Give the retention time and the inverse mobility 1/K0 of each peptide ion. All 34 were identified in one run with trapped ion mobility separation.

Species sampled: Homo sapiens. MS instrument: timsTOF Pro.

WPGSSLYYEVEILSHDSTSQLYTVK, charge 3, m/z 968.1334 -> 1/K0 1.135, RT 96.6 min
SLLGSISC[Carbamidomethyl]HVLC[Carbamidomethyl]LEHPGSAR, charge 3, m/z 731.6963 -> 1/K0 0.992, RT 69.0 min
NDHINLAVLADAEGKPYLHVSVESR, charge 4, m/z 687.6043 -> 1/K0 0.917, RT 66.3 min
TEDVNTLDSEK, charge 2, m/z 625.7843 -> 1/K0 0.929, RT 27.2 min
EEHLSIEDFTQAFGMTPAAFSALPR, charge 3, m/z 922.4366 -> 1/K0 1.001, RT 102.9 min
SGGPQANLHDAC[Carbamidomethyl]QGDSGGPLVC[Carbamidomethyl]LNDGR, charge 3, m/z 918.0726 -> 1/K0 0.986, RT 50.0 min
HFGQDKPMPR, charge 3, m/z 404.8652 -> 1/K0 0.770, RT 16.4 min
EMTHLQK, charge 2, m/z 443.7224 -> 1/K0 0.805, RT 3.4 min
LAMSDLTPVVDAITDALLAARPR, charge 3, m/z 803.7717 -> 1/K0 1.015, RT 112.1 min
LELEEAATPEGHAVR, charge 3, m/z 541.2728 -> 1/K0 0.860, RT 39.6 min
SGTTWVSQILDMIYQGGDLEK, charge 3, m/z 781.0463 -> 1/K0 0.990, RT 111.2 min
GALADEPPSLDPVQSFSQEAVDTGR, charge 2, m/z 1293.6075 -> 1/K0 1.337, RT 77.1 min
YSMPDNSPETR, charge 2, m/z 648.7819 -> 1/K0 0.950, RT 30.4 min
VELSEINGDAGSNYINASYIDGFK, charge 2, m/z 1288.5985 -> 1/K0 1.343, RT 82.9 min
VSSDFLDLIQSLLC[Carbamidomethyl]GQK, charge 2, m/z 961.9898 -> 1/K0 1.170, RT 112.1 min
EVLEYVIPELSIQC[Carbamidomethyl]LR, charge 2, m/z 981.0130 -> 1/K0 1.173, RT 96.8 min
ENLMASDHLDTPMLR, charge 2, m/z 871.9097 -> 1/K0 1.128, RT 58.1 min
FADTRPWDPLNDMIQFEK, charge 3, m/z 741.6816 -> 1/K0 0.894, RT 86.2 min
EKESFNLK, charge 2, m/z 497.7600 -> 1/K0 0.860, RT 21.4 min
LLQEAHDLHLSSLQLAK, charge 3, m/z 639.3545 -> 1/K0 0.942, RT 56.6 min
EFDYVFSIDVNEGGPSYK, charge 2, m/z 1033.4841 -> 1/K0 1.195, RT 81.9 min
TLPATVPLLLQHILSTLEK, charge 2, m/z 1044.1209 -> 1/K0 1.333, RT 109.4 min
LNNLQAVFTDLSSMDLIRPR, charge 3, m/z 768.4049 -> 1/K0 1.013, RT 100.4 min
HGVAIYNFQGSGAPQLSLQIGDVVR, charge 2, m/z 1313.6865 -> 1/K0 1.353, RT 81.6 min
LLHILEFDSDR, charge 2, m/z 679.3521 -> 1/K0 0.992, RT 62.3 min
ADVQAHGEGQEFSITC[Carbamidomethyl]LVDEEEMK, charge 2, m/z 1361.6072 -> 1/K0 1.351, RT 72.5 min
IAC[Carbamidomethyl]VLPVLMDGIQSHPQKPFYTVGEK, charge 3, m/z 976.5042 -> 1/K0 1.155, RT 78.6 min
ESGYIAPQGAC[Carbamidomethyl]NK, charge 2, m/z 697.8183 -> 1/K0 0.963, RT 25.8 min
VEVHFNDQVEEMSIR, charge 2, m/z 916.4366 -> 1/K0 1.135, RT 56.4 min
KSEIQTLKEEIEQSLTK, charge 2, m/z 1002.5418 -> 1/K0 1.174, RT 69.2 min
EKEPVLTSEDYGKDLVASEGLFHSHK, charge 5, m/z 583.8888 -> 1/K0 0.851, RT 58.7 min
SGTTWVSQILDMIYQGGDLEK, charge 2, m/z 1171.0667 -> 1/K0 1.294, RT 111.2 min
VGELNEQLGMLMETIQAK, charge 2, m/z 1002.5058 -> 1/K0 1.189, RT 95.4 min
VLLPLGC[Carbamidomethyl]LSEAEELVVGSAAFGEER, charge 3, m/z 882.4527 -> 1/K0 1.143, RT 108.3 min